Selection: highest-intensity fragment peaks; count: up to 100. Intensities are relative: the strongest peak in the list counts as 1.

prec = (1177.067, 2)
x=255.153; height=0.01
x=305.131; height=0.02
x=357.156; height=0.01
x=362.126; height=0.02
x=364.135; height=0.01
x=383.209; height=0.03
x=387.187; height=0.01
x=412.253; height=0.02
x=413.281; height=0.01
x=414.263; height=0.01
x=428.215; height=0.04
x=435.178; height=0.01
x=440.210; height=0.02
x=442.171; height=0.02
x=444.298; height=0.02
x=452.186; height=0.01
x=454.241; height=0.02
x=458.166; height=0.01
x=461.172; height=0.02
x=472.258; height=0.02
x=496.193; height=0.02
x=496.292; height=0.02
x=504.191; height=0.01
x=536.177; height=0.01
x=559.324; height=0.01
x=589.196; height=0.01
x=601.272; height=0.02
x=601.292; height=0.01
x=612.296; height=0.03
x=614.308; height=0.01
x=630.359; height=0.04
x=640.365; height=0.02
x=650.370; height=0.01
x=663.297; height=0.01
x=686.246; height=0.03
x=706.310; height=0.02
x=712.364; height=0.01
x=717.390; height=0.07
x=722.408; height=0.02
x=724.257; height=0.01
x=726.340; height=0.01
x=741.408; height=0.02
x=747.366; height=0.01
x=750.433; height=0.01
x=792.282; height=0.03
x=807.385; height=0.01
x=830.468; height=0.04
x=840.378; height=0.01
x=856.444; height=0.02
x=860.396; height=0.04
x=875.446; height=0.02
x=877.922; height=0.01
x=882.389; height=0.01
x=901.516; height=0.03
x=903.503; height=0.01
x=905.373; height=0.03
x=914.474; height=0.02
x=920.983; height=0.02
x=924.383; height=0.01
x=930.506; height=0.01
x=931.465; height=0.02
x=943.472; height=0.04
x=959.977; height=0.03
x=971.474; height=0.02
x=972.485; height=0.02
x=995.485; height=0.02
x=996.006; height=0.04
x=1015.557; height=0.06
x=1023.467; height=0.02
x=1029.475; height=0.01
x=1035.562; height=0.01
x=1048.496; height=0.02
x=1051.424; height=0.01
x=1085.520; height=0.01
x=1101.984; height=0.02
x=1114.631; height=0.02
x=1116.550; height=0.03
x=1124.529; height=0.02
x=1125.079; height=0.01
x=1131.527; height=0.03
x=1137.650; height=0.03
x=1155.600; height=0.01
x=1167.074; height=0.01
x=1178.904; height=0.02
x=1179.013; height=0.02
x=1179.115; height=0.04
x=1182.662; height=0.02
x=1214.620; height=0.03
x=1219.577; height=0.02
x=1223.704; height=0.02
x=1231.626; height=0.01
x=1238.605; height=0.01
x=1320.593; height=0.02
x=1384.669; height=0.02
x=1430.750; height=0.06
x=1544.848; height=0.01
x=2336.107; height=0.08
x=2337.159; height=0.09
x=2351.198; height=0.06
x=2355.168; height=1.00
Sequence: TMMAC(pam)GGSIQTSVNALSADVLGR
Estimated confidence: 99%
Monoisotopic mass: 2352.1236 Da
Matched intensity: 16%
Bond coverage: 12 of 22
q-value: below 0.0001
Organism: Homo sapiens
Fragment assignments:
364.135,b3
435.178,b4
444.298,y4
559.324,y5
630.359,y6
717.390,y7
792.282,b8-H2O
830.468,y8
901.516,y9
905.373,b9-H2O
959.977,y19^2+
995.485,y20^2+
1015.557,y10
1051.424,b10
1114.631,y11
1320.593,b13-H2O
1430.750,y14

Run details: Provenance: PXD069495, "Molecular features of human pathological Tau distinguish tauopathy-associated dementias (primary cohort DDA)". The material is from Homo sapiens. Conditions of this sample: material: cerebral cortex; clinical group: chronic traumatic encephalopathy; extract: sarkosyl-insoluble fraction. Protease: trypsin. The data come from timsTOF Pro.